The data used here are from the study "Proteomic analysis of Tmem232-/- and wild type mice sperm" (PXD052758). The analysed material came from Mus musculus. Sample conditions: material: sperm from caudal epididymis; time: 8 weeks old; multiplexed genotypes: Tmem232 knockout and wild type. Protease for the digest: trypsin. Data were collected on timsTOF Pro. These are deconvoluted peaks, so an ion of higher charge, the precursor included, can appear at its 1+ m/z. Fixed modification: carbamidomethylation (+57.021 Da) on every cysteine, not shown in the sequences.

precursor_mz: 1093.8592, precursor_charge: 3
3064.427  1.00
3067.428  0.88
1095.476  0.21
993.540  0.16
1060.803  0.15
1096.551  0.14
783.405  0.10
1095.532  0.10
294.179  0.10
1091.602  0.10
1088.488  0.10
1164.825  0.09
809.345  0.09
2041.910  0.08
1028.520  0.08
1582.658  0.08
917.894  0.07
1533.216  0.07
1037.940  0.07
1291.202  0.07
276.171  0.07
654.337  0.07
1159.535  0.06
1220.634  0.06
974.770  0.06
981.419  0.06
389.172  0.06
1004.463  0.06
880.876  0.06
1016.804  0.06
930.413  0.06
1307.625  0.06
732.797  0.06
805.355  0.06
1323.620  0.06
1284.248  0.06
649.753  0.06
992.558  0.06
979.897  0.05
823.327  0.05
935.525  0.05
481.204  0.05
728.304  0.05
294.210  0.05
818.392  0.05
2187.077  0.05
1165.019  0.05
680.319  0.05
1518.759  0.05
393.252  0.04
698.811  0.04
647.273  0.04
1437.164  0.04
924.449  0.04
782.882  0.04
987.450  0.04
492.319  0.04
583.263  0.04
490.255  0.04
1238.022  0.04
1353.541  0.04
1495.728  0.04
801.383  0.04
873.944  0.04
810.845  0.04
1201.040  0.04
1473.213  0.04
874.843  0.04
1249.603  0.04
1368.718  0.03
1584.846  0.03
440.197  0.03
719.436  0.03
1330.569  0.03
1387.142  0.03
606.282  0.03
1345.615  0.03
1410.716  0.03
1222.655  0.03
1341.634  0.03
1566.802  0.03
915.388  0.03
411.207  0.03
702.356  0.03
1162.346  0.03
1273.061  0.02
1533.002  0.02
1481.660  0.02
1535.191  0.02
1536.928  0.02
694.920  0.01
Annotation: 294.179 y_2; 393.252 y_3; 492.319 y_4; 719.436 y_6; 935.525 y_8; 992.558 y_9; 1091.602 y_10; 1220.634 y_11; 654.337 y_12²⁺; 1533.216 y_27²⁺; 930.413 b_16²⁺; 276.171 y_2-H2O; 1566.802 y_14-NH3; 783.405 y_14-H2O²⁺; 2041.910 b_18-H2O
Plausible peptides: {"LTPPVQEEM[Oxidation]GHCDSVYLSEVGDTQVVVFK": "probable"}
Mods: oxidation on M9 | Elemental formula: C143H223N35O49S2 | Theoretical neutral mass: 3278.5475 Da | Precursor error: +2.5 ppm | Share of listed intensity explained: 14% | Bond coverage: 11 of 28 | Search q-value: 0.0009 | Neutral mass: 3278.556 Da | Residues whose order the peaks leave open: L1-T2, P3-Y16, D22-T23, Q24-V25, F28-K29